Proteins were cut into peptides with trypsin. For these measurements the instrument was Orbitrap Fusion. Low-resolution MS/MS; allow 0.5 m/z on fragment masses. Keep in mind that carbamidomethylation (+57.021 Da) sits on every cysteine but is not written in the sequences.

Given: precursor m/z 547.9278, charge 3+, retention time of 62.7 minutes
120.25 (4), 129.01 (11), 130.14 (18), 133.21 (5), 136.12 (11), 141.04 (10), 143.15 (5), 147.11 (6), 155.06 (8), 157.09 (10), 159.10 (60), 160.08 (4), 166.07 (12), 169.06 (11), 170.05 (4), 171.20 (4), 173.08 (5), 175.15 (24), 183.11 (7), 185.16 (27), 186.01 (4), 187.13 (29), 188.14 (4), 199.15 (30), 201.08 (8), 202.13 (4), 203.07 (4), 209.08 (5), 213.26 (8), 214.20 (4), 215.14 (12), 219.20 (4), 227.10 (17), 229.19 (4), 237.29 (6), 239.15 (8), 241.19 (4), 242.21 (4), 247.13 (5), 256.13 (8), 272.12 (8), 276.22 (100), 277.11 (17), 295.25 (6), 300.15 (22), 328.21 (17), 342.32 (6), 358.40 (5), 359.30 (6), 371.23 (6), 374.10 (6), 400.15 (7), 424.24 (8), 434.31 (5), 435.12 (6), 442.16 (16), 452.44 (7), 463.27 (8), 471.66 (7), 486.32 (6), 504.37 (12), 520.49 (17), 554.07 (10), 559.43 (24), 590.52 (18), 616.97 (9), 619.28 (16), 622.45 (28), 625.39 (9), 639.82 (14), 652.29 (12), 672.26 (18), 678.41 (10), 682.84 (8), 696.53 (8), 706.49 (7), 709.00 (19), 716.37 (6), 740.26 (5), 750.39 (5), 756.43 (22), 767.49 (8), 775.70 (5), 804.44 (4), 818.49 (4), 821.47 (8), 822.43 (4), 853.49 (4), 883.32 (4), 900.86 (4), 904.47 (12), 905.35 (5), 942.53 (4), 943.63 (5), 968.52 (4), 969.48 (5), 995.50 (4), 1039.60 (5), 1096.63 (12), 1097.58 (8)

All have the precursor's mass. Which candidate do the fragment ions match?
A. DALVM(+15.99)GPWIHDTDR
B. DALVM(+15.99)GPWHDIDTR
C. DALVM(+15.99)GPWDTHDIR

The peptide is DALVM(+15.99)GPWHDIDTR (B).

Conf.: 0.99
Annotation: 276.22 (y2), 159.10 (W immonium), 187.13 (b2), 622.45 (y10^2+), 175.15 (y1), 756.43 (y6), 300.15 (b3), 520.49 (y8^2+), 619.28 (y5), 1096.63 (y9), 504.37 (y4), 169.06 (b2-18), 157.09 (y1-18), 1097.58 (y9 isotope), 1039.60 (y8), 942.53 (y7)